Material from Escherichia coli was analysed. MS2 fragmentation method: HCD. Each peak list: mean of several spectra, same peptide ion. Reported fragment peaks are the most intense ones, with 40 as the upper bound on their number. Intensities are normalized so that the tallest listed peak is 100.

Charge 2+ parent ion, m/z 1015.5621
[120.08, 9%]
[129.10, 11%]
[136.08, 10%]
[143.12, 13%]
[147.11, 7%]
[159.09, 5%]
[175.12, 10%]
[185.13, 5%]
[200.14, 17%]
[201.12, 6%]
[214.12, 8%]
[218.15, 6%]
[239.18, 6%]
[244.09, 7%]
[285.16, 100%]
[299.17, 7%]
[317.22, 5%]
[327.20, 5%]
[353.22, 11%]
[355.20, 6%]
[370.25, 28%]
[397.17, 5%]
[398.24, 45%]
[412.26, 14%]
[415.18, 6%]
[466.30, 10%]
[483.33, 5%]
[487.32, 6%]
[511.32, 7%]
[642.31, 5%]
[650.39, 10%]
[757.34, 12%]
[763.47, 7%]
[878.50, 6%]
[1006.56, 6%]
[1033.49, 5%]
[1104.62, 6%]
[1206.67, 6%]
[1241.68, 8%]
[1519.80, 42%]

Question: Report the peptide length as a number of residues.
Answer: It has 19 residues.

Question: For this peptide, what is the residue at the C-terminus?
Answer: Residue: lysine (K).

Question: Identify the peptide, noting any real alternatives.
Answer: AVNLLPSETVQDIYGIVAK
Posterior probability: 99%
Other contenders: none close

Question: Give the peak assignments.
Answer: y1 +K = 147.11 | y2 +A = 218.15 | y3 +V = 317.22 | y5 +GI = 487.32 | y6 +Y = 650.39 | y7 +I = 763.47 | y8 +D = 878.50 | y9 +Q = 1006.56 | y11 +TV = 1206.67 | y14 +PSE = 1519.80 | b3 +AVN = 285.16 | b4 +L = 398.24 | b5 +L = 511.32 | y1-H2O = 129.10 | y2-H2O = 200.14 | y2-NH3 = 201.12 | a2 = 143.12 | a4 = 370.25 | a5 = 483.33 | internal VN = 214.12 | internal QD = 244.09 | internal VNL = 327.20 | internal PSET = 415.18 | internal PSETVQ = 642.31 | immonium Y = 136.08

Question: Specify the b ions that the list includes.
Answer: b3, b4 and b5.